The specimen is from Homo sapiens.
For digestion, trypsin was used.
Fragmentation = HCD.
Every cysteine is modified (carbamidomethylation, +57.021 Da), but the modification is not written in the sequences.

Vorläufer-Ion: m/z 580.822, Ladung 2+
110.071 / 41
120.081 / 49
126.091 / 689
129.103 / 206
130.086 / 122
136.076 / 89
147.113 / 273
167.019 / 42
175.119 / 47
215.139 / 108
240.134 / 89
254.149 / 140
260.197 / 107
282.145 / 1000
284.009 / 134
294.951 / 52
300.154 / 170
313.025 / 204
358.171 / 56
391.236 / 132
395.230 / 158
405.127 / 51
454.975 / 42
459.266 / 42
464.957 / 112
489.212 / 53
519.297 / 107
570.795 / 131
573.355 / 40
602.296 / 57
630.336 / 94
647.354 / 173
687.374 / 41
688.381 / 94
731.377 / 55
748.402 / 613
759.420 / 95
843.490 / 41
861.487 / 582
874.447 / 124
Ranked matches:
1) [+42.0106]-EKLTQQMIK [very strong]
Modified residues: acetylation on the N-terminus | Formula: C50H89N13O16S | Calculated mass: 1159.6271 Da | Taxon: Homo sapiens | Observed mass: 1159.629 Da | Residues whose order the peaks leave open: E1-K2
Annotated peaks: 282.145 b2-H2O | 748.402 y6 | 861.487 y7 | 147.113 y1 | 129.103 y1-H2O | 647.354 y5 | 300.154 b2 | 395.230 b3-H2O | 391.236 y3 | 130.086 y1-NH3 | 215.139 internal-LT | 260.197 y2 | 519.297 y4 | 358.171 internal-TQQ | 731.377 y6-NH3 | 489.212 internal-TQQM